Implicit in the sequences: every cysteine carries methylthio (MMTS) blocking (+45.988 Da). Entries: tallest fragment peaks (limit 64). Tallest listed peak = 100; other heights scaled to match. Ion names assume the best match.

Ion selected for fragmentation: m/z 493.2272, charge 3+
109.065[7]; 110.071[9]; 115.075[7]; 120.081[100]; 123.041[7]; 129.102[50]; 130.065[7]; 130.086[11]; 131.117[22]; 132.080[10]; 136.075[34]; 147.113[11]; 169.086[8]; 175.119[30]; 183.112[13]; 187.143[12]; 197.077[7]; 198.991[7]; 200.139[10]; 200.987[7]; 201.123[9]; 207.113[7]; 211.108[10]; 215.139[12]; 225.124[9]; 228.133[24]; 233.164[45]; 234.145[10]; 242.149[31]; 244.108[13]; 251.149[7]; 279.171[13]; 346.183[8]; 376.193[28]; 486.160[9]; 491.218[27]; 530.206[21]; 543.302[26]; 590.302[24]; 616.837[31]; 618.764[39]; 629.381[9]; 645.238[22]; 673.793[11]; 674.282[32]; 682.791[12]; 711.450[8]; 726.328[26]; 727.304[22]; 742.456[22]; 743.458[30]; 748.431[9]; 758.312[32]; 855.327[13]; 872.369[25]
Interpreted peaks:
ion	m/z
imm(F)	120.081
y1	175.119
b2-NH3	225.124
b2	242.149
y3	376.193
int(NFSD[Cation:Na])	486.160
y4	491.218
y10 2+	618.764
y11-H2O 2+	673.793
y11-NH3 2+	674.282
y11 2+	682.791
b6	727.304
Plausible peptides:
1) IQNFSDFLDSNR plus a sodium ion in place of a proton (+21.982 Da), site not determined (fairly confident)
Source protein: Protein LDB19 (LDB19, Q12502) | Neutral mass: 1476.660 Da

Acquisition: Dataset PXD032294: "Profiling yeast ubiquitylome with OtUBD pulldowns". This one is from Saccharomyces cerevisiae. The sample: material: whole cell lysate, affinity pulldown eluate; medium: YPD; time: mid-exponential phase. Proteins were subjected to digestion with trypsin. Data were collected on Q Exactive.